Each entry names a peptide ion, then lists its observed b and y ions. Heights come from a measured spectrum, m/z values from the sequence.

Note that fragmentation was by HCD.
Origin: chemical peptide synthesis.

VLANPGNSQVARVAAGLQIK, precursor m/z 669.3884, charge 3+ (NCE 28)
147.113 28 y_1
213.160 276 b_2
260.197 29 y_2
284.197 100 b_3
388.255 20 y_3
398.240 59 b_4
513.825 8 y_10++
558.361 10 y_5
627.388 24 y_12++
629.398 22 y_6
666.357 6 b_7
670.904 39 y_13++
700.435 9 y_7
727.926 42 y_14++
756.436 103 y_15++
804.963 999 y_16++
861.984 244 y_17++
897.503 535 y_18++
954.045 27 y_19++

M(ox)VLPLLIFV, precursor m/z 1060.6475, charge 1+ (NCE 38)
247.111 694 b_2
265.155 98 y_2
360.195 999 b_3
457.248 98 b_4
570.332 126 b_5
683.416 43 b_6

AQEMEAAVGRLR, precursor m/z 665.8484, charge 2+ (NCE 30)
175.119 999 y_1
200.103 734 b_2
288.203 120 y_2
329.146 586 b_3
371.738 571 y_7++
436.259 85 y_8++
460.186 99 b_4
501.326 172 y_4
501.779 880 y_9++
566.301 298 y_10++
589.229 130 b_5
600.394 117 y_5
630.330 299 y_11++
671.431 204 y_6
731.303 138 b_7
742.468 406 y_7
830.371 82 b_8
871.511 228 y_8
1002.551 117 y_9
1043.494 134 b_10
1131.594 174 y_10
1156.578 183 b_11

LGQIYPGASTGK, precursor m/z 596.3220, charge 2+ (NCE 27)
147.113 138 y_1
171.113 130 b_2
204.134 49 y_2
299.171 708 b_3
305.182 40 y_3
309.166 71 y_7++
390.698 31 y_8++
392.214 83 y_4
412.255 164 b_4
511.269 71 y_10++
520.273 74 y_6
539.780 61 y_11++
575.319 147 b_5
617.325 999 y_7
780.389 662 y_8
800.430 42 b_8
893.473 283 y_9
1078.553 84 y_11

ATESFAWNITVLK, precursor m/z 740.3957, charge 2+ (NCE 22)
147.113 174 y_1
173.092 174 b_2
260.197 228 y_2
302.135 64 b_3
359.265 139 y_3
389.167 158 b_4
460.313 257 y_4
536.235 90 b_5
607.272 127 b_6
654.353 230 y_11++
687.440 388 y_6
704.877 108 y_12++
793.352 63 b_7
873.519 856 y_7
944.556 999 y_8
1020.479 75 b_9
1091.625 450 y_9
1121.526 61 b_10
1178.657 459 y_10
1220.595 65 b_11
1307.699 218 y_11
1333.679 54 b_12

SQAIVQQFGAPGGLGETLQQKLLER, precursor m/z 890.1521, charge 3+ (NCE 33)
175.119 96 y_1
216.098 530 b_2
287.135 999 b_3
304.162 63 y_2
400.219 305 b_4
417.246 97 y_3
499.287 95 b_5
514.317 7 y_8++
530.330 87 y_4
564.840 9 y_9++
627.346 24 b_6
629.362 10 y_10++
657.872 38 y_11++
658.425 53 y_5
714.414 25 y_12++
742.925 34 y_13++
755.405 22 b_7
771.436 48 y_14++
786.483 65 y_6
819.962 739 y_15++
855.481 86 y_16++
883.992 163 y_17++
902.473 13 b_8
914.542 62 y_7
957.526 130 y_18++
1021.555 63 y_19++
1027.626 40 y_8
1030.532 9 b_10
1085.584 56 y_20++
1126.605 18 b_22++
1127.584 14 b_11
1128.674 70 y_9
1135.119 75 y_21++
1191.661 12 y_22++
1227.179 14 y_23++
1257.716 32 y_10
1314.738 119 y_11
1427.822 23 y_12
1484.843 22 y_13
1541.865 35 y_14
1638.917 206 y_15
1709.954 9 y_16
1766.976 29 y_17
1914.044 8 y_18

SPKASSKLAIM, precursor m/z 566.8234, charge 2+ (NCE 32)
150.058 371 y_1
185.092 659 b_2
263.142 576 y_2
313.187 194 b_3
343.695 100 b_7++
384.224 418 b_4
435.756 999 b_9++
474.781 533 y_9++
492.298 494 b_10++
523.307 330 y_10++
686.383 433 b_7
749.423 301 y_7
820.460 395 y_8
870.504 650 b_9
948.555 359 y_9
983.588 86 b_10